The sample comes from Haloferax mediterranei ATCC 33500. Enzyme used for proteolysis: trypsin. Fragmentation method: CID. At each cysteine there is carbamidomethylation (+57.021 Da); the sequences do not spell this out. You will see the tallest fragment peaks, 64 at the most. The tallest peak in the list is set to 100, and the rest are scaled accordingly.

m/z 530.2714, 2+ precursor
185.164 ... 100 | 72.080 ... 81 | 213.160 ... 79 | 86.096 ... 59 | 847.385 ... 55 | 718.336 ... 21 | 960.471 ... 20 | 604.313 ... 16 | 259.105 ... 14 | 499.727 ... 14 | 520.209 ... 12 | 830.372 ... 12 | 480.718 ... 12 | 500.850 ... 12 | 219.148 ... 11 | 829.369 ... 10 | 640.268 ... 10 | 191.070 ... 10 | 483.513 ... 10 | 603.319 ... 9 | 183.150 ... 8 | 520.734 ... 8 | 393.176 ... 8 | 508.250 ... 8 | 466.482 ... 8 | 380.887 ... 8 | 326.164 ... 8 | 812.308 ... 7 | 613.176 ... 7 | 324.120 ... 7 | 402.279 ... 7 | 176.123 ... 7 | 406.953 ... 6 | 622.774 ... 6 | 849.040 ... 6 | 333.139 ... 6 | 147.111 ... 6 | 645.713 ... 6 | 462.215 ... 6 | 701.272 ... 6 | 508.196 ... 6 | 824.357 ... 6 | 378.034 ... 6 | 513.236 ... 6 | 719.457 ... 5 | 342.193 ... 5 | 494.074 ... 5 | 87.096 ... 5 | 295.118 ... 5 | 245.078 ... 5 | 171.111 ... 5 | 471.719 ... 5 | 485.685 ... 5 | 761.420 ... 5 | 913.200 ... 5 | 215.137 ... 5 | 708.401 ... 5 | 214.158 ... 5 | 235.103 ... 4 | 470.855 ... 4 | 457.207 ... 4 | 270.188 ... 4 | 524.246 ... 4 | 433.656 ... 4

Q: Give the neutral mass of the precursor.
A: First m/z − 1.00728, then × 2: 1058.528 Da.

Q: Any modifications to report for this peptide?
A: The answer is no.

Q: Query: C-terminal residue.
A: Lysine (K)

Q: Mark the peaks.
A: 147.111: y(1), 393.176: y(3), 603.319: y(5), 718.336: y(6), 847.385: y(7), 960.471: y(8), 213.160: b(2), 829.369: y(7)-H2O, 830.372: y(7)-NH3, 185.164: a(2), 245.078: ED internal, 457.207: PIDM internal, 72.080: Imm-V, 86.096: Imm-L/I

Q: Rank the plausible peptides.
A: {"VLEDPIDMK": 0.99}

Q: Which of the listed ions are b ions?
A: b2.

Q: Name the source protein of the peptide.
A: Ribonuclease J (rnj, I3R851), residues 183 to 191.

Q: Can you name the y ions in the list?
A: y1, y3, y5, y6, y7 and y8.

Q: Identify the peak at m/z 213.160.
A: The signal at m/z 213.160 corresponds to b(2), namely the first 2 residues (VL), charge 1+.